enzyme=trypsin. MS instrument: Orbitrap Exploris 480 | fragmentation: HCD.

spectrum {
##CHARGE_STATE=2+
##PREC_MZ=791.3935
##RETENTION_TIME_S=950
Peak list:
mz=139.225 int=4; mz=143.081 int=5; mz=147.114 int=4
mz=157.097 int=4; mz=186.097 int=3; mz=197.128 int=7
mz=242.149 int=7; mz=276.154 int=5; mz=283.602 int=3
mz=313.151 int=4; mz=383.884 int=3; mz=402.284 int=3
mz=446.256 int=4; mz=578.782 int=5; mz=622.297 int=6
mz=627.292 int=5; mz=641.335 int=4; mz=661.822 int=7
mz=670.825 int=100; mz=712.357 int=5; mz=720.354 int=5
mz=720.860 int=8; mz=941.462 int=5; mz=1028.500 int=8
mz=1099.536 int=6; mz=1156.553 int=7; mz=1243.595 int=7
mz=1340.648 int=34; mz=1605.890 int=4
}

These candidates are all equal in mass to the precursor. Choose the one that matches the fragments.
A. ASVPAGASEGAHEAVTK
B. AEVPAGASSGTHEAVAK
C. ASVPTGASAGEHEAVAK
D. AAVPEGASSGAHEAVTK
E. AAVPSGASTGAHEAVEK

E fits best. Count of matched b and y ions: 8 for A, 1 for B, 2 for C, 8 for D and 17 for E.

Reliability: 99%
Explained peaks: [(143.08, "b2"), (147.11, "y1"), (197.13, "internal VP"), (242.15, "b3"), (276.15, "y2"), (313.15, "internal PSGA"), (446.26, "y4"), (578.78, "y12(2+)"), (622.30, "y13(2+)"), (641.34, "b8"), (661.82, "y14-H2O(2+)"), (670.83, "y14(2+)"), (712.36, "y6"), (720.35, "y15(2+)"), (720.86, "y15(2+) M+1"), (941.46, "y9"), (1028.50, "y10"), (1099.54, "y11"), (1156.55, "y12"), (1243.60, "y13"), (1340.65, "y14")]